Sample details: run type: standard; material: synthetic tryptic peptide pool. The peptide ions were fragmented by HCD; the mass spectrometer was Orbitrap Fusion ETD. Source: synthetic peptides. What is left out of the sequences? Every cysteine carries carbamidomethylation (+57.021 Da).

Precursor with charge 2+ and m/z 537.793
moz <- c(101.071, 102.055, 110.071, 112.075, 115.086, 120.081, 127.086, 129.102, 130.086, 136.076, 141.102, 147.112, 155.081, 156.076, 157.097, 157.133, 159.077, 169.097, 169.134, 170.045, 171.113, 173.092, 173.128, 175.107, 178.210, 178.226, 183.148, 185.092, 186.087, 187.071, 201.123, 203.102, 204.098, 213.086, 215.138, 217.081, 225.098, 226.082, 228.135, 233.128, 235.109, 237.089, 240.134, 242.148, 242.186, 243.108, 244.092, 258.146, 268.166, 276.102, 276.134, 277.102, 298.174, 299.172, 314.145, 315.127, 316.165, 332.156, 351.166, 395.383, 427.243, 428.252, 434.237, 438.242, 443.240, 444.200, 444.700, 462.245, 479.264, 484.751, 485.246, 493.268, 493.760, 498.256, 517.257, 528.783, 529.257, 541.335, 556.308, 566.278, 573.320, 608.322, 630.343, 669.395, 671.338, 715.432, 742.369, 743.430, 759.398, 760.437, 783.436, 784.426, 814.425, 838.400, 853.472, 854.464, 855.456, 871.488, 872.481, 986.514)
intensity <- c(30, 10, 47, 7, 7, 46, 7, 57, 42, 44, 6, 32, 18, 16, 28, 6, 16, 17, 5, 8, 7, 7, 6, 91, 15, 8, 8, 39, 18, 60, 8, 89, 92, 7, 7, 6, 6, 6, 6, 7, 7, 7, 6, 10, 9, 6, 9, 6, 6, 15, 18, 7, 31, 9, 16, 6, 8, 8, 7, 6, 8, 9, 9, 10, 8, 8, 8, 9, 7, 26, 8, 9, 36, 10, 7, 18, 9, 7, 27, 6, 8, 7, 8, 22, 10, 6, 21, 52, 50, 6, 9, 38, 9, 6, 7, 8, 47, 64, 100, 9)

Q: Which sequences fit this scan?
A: TTLKEGLQNA 0.99

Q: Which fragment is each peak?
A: 101.071 -> imm(Q) | 102.055 -> imm(E) | 171.113 -> GL internal | 175.107 -> a2 | 185.092 -> b2-H2O | 186.087 -> y2-H2O | 187.071 -> y2-NH3 | 203.102 -> b2 | 204.098 -> y2 | 215.138 -> TL internal | 240.134 -> KE-H2O internal | 242.148 -> LQ internal | 242.186 -> LK internal | 243.108 -> QN internal | 258.146 -> KE internal | 298.174 -> b3-H2O | 299.172 -> GLQ internal | 314.145 -> y3-H2O | 315.127 -> y3-NH3 | 332.156 -> y3 | 428.252 -> LKEG internal | 484.751 -> b9-NH3++ | 485.246 -> b9-NH3++ isotope | 493.268 -> b9++ | 528.783 -> p-H2O++ | 573.320 -> b5 | 630.343 -> b6 | 715.432 -> a7 | 742.369 -> y7-NH3 | 743.430 -> b7 | 759.398 -> y7 | 853.472 -> b8-H2O | 854.464 -> b8-NH3 | 855.456 -> y8-NH3 | 871.488 -> b8 | 872.481 -> y8

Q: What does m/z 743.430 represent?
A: It is b7 at m/z 743.430: the first 7 residues (TTLKEGL), charge 1+.